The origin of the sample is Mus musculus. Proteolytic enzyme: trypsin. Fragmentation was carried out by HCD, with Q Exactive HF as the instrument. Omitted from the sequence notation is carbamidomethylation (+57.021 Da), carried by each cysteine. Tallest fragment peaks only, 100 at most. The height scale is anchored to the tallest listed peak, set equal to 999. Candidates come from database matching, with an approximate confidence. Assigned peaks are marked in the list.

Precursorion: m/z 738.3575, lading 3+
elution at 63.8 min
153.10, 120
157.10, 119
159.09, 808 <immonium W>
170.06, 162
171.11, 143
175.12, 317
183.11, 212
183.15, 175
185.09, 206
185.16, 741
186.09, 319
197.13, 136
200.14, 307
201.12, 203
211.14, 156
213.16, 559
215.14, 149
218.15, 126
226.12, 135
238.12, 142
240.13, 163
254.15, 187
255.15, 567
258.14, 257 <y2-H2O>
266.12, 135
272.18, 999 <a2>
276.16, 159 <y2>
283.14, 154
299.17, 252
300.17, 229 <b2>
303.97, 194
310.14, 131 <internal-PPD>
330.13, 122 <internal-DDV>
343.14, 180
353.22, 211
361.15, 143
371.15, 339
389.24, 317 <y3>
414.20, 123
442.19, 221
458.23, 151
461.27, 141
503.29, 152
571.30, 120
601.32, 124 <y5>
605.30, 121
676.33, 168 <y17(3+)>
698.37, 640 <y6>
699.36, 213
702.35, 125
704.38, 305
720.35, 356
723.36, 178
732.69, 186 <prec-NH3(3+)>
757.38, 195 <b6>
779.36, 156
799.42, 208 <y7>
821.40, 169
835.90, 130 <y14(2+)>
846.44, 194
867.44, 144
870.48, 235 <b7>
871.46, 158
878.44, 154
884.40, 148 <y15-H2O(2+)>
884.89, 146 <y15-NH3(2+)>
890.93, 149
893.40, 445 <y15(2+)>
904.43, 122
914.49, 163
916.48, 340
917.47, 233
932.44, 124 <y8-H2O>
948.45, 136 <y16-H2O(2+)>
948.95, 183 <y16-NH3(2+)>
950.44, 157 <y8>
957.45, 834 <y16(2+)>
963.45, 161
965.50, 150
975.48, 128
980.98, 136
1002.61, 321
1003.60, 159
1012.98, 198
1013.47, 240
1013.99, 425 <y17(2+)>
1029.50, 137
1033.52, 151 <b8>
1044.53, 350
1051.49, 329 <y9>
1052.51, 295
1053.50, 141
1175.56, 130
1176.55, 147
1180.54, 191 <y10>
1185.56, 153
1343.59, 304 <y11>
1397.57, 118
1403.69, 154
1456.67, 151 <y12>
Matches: {"WLKDDVLYETETPPDLEK and a sodium ion in place of a proton (+21.982 Da), position not fixed by the fragments": "90%"}
Measured neutral mass: 2212.051 Da